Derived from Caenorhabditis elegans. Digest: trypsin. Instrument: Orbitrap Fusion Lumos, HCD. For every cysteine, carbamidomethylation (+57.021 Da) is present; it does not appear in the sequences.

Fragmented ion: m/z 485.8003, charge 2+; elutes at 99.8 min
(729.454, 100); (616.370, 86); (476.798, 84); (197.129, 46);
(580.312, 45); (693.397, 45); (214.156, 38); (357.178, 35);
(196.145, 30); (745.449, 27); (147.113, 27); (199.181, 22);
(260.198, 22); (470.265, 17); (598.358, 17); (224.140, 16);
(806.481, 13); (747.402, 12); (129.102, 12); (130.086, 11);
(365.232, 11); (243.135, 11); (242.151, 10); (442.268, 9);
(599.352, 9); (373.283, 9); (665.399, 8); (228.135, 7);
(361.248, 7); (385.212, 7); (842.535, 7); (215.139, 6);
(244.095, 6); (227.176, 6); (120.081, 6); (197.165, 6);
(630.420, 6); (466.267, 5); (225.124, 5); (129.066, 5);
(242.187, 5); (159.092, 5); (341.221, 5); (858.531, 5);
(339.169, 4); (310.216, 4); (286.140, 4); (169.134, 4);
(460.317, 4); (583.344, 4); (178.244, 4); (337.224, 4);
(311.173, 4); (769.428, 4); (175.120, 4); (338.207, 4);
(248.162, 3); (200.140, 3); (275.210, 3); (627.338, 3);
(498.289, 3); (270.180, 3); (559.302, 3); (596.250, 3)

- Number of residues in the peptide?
  Residues: 8.

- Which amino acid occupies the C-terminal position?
  Lysine (K)

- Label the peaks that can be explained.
  147.113: y1, 260.198: y2, 373.283: y3, 616.370: y5, 729.454: y6, 365.232: y6(2+), 842.535: y7, 242.151: b2, 129.102: y1-H2O, 130.086: y1-NH3, 242.187: y2-H2O, 598.358: y5-H2O, 224.140: b2-H2O, 225.124: b2-NH3, 337.224: b3-H2O, 338.207: b3-NH3, 466.267: b4-H2O, 580.312: b5-H2O, 693.397: b6-H2O, 806.481: b7-H2O, 214.156: a2, 476.798: p-H2O(2+), 199.181: int. II-CO, 200.140: int. NL-CO, 215.139: int. IE-CO, 227.176: int. II, 228.135: int. NL, 243.135: int. IE, 244.095: int. EN, 339.169: int. IEN-H2O, 341.221: int. NLL, 357.178: int. IEN, 470.265: int. IIEN

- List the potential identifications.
  QIIENLLK (99%)

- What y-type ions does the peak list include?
  y1, y2, y3, y5, y6 and y7.

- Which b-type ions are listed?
  b2.